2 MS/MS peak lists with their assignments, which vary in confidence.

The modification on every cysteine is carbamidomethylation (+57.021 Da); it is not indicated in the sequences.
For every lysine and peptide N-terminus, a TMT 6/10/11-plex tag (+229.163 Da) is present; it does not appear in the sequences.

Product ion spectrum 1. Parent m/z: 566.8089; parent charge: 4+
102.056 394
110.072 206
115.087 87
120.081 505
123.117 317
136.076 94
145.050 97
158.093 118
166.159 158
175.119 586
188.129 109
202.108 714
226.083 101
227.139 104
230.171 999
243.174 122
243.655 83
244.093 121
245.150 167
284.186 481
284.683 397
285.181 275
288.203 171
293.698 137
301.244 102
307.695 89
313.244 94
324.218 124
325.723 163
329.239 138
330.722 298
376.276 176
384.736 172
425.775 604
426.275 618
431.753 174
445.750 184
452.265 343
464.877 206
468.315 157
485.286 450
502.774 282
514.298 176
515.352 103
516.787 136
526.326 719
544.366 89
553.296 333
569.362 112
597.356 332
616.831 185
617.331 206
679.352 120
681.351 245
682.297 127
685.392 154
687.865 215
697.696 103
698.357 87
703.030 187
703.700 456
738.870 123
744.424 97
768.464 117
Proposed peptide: VREFENEVENEQKR (0.75)
Fragment assignments:
102.056 394 E immonium
110.072 206 ?
115.087 87 ?
120.081 505 F immonium
123.117 317 ?
136.076 94 ?
145.050 97 ?
158.093 118 y(1)-NH3
166.159 158 ?
175.119 586 y(1)
188.129 109 ?
202.108 714 ?
226.083 101 ?
227.139 104 ?
230.171 999 tag ion
243.174 122 b(2)++
243.655 83 ?
244.093 121 ?
245.150 167 ?
284.186 481 ?
284.683 397 ?
285.181 275 ?
288.203 171 ?
293.698 137 ?
301.244 102 a(1)
307.695 89 b(3)++
313.244 94 ?
324.218 124 ?
325.723 163 ?
329.239 138 b(1)
330.722 298 y(3)++
376.276 176 ?
384.736 172 ?
425.775 604 ?
426.275 618 ?
431.753 174 ?
445.750 184 b(5)++
452.265 343 y(5)++
464.877 206 ?
468.315 157 b(2)-NH3
485.286 450 ?
502.774 282 b(6)++
514.298 176 ?
515.352 103 y(2)-NH3
516.787 136 y(6)++
526.326 719 ?
544.366 89 ?
553.296 333 ?
569.362 112 ?
597.356 332 b(3)-NH3
616.831 185 b(8)++
617.331 206 b(8)++ iso1
679.352 120 y(9)-NH3++
681.351 245 b(9)++
682.297 127 ?
685.392 154 ?
687.865 215 y(9)++
697.696 103 ?
698.357 87 ?
703.030 187 ?
703.700 456 ?
738.870 123 ?
744.424 97 b(4)-NH3
768.464 117 ?

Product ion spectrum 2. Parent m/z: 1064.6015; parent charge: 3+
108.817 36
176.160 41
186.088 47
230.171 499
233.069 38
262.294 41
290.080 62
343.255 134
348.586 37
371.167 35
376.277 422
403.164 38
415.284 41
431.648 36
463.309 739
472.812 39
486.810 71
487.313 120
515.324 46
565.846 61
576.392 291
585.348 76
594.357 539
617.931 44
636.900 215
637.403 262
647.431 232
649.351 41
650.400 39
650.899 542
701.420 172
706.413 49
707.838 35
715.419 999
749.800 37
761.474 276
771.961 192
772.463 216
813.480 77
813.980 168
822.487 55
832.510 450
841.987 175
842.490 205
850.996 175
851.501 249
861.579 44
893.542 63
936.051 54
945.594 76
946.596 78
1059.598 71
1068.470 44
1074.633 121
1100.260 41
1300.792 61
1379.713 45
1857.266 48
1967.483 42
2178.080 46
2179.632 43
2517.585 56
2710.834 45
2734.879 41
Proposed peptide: IKEE[+14.0157]GTGIELTGIGSCEIANALSK (0.75) or IKE[+14.0157]EGTGIELTGIGSCEIANALSK (0.15)
Protein: Pregnancy zone protein (Pzp, Q61838)
Fragment assignments, taking the likeliest candidate:
108.817 36 ?
176.160 41 ?
186.088 47 internal AN
230.171 499 tag ion
233.069 38 ?
262.294 41 ?
290.080 62 internal CE
343.255 134 b(1)
348.586 37 ?
371.167 35 ?
376.277 422 y(1)
403.164 38 internal CEI
415.284 41 b(3)++
431.648 36 ?
463.309 739 y(2)
472.812 39 ?
486.810 71 b(4)++
487.313 120 ?
515.324 46 b(5)++
565.846 61 b(6)++
576.392 291 y(3)
585.348 76 b(7)-H2O++
594.357 539 b(7)++
617.931 44 ?
636.900 215 ?
637.403 262 ?
647.431 232 y(4)
649.351 41 ?
650.400 39 ?
650.899 542 b(8)++
701.420 172 ?
706.413 49 b(9)-H2O++
707.838 35 ?
715.419 999 b(9)++
749.800 37 ?
761.474 276 y(5)
771.961 192 b(10)++
772.463 216 b(10)++ iso1
813.480 77 b(11)-H2O++
813.980 168 b(11)-NH3++
822.487 55 b(11)++
832.510 450 y(6)
841.987 175 b(12)-H2O++
842.490 205 b(12)-NH3++
850.996 175 b(12)++
851.501 249 b(12)++ iso1
861.579 44 ?
893.542 63 ?
936.051 54 b(14)++
945.594 76 y(7)
946.596 78 y(7) iso1
1059.598 71 ?
1068.470 44 ?
1074.633 121 y(8)
1100.260 41 ?
1300.792 61 b(8)
1379.713 45 ?
1857.266 48 ?
1967.483 42 ?
2178.080 46 ?
2179.632 43 ?
2517.585 56 ?
2710.834 45 ?
2734.879 41 ?

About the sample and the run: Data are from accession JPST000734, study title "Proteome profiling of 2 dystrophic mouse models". This sample is of Mus musculus origin. Recorded for this sample: strain: C57BL/6 background; material: tibialis anterior muscle; health: mixed: healthy and Duchenne muscular dystrophy models; time: 80 weeks of age; multiplexed genotypes: wild type, mdx, mdx52 (3 mice each); fraction: IEF fraction 67. The protease here was trypsin. Spectra were acquired by HCD fragmentation; the instrument was Q Exactive.